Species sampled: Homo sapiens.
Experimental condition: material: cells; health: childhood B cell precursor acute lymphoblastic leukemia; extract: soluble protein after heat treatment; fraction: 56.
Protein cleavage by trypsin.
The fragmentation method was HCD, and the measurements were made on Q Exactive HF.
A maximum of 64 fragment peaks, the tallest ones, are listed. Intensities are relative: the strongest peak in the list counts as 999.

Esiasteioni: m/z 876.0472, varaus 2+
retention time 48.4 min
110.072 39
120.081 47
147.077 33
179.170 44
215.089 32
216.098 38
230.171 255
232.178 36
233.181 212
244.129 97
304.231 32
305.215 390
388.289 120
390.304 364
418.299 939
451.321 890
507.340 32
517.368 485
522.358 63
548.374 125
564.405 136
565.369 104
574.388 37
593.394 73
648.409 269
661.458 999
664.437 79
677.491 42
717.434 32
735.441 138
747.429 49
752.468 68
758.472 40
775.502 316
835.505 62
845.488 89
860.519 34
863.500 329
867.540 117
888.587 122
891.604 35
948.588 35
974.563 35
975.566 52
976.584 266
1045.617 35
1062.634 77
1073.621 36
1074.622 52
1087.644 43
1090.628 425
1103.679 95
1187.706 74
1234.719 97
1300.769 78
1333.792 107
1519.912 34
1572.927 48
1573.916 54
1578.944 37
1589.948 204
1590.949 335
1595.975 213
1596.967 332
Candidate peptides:
* (tmtpro)-IVMSQLNPLK(tmtpro), 0.90
Mods: a TMTpro tag on the N-terminus and a TMTpro tag on K10
Calculated monoisotopic mass: 1750.0672 Da
Precursor error: +7.2 ppm
Share of listed intensity explained: 67%
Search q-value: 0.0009
Neutral mass: 1750.080 Da
Order not fixed by the main ion series: none
Fragment matches: {"y3": 661.458, "b1": 418.299, "y1": 451.321, "b2": 517.368, "b7": 1090.628, "tag ion": 305.215, "a1": 390.304, "b5": 863.500, "y4": 775.502, "b3": 648.409, "b6": 976.584, "b4": 735.441, "y2": 564.405, "y5": 888.587, "y9": 1333.792, "y8": 1234.719, "y7": 1103.679, "b5-H2O": 845.488, "b9": 1300.769, "a7": 1062.634, "a5": 835.505, "y4-NH3": 758.472, "int. SQ": 216.098, "a6": 948.588, "b4-H2O": 717.434}